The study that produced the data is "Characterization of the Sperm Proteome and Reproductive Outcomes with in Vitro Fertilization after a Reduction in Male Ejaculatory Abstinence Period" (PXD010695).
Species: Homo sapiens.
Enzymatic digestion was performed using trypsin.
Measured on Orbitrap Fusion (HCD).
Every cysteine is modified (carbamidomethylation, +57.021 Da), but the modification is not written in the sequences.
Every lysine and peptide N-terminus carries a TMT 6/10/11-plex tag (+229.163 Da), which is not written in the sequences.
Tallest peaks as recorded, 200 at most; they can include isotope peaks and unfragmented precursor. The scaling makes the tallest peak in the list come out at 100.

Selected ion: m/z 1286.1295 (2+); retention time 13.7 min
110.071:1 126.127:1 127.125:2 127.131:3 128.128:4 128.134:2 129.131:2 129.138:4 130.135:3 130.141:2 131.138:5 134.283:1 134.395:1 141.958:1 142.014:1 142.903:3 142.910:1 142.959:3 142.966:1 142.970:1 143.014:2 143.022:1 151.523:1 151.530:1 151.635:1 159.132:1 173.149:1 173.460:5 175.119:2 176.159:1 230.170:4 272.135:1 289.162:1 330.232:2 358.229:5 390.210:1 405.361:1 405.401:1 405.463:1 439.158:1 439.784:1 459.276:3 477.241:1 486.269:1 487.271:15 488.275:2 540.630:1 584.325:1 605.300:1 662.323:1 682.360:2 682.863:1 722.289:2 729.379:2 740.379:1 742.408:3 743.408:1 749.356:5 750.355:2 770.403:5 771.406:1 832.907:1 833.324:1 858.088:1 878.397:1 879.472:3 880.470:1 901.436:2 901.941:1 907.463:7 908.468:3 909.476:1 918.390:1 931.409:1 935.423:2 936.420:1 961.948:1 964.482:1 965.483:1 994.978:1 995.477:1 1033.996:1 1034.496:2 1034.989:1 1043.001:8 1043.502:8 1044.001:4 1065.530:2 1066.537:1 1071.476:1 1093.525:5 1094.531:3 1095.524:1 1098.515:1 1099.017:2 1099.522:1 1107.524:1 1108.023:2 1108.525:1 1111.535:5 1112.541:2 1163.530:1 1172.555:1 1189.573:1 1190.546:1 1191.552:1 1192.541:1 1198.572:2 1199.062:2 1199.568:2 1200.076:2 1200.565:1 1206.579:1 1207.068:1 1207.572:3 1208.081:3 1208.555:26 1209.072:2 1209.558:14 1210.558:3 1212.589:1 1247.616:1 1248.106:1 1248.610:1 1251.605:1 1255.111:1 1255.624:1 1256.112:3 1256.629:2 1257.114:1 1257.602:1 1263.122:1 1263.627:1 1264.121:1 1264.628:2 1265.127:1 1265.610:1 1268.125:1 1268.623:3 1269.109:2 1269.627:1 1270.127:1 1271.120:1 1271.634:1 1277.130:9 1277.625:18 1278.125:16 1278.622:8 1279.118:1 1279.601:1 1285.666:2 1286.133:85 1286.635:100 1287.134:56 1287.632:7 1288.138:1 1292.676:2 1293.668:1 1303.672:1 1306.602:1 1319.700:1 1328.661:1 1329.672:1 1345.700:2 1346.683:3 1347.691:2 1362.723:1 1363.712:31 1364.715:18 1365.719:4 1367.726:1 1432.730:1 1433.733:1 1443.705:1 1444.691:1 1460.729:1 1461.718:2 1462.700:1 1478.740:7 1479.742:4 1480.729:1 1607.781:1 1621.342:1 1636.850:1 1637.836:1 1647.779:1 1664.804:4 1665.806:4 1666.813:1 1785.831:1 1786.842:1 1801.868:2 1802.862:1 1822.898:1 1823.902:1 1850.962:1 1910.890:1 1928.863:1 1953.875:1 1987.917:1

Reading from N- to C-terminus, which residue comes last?
Arginine, symbol R.

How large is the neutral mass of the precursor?
The expression (m/z − 1.00728) × 2 evaluates to 2570.244 Da.

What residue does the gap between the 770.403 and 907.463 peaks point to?
Spacing 137.060 -> histidine (H), residue mass 137.059.

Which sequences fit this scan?
QEPWHGEN(deam)AKGESGQSTNR, very high, 99%

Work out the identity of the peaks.
175.12  y1
289.16  y2
390.21  y3
477.24  y4
605.30  y5
662.32  y6
749.36  y7
878.40  y8
935.42  y9
1292.68  y10
1363.71  y11
682.36  y11(2+)
1478.74  y12
1607.78  y13
1664.80  y14
832.91  y14(2+)
1801.87  y15
901.44  y15(2+)
1043.00  y17(2+)
1107.52  y18(2+)
358.23  b1
487.27  b2
584.33  b3
770.40  b4
907.46  b5
964.48  b6
1093.53  b7
1208.56  b8
1279.60  b9
1636.85  b10
1822.90  b12
272.14  y2-17
918.39  y9-17
1345.70  y11-18
1346.68  y11-17
1460.73  y12-18
1461.72  y12-17
1647.78  y14-17
1034.00  y17-18(2+)
1034.50  y17-17(2+)
1098.52  y18-18(2+)
1099.02  y18-17(2+)
1190.55  b8-18
330.23  a1
459.28  a2
742.41  a4
879.47  a5
1065.53  a7
1277.13  precursor-18(2+)
1277.63  precursor-17(2+)
1286.13  precursor(2+)
439.16  HGEN(deam) internal
722.29  PWHGEN(deam) internal
110.07  H immonium
230.17  whole tag
126.13  reporter
127.13  reporter
127.13  reporter
128.13  reporter
128.13  reporter
129.13  reporter
129.14  reporter
130.14  reporter
130.14  reporter
131.14  reporter
488.28  b2+i
682.86  y11(2+)+i
743.41  a4+i
750.36  y7+i
771.41  b4+i
880.47  a5+i
901.94  y15(2+)+i
908.47  b5+i
909.48  b5+2i
936.42  y9+i
965.48  b6+i
1034.99  y17-17(2+)+i
1043.50  y17(2+)+i
1044.00  y17(2+)+2i
1066.54  a7+i
1094.53  b7+i
1099.52  y18-17(2+)+i
1108.02  y18(2+)+i
1108.53  y18(2+)+2i
1191.55  b8-18+i
1209.56  b8+i
1210.56  b8+2i
1278.13  precursor-17(2+)+i
1278.62  precursor-17(2+)+2i
1279.12  precursor-17(2+)+3i
1286.64  precursor(2+)+i
1287.13  precursor(2+)+2i
1287.63  precursor(2+)+3i
1293.67  y10+i
1347.69  y11-17+i
1364.72  y11+i
1365.72  y11+2i
1479.74  y12+i
1665.81  y14+i
1666.81  y14+2i
1802.86  y15+i
1823.90  b12+i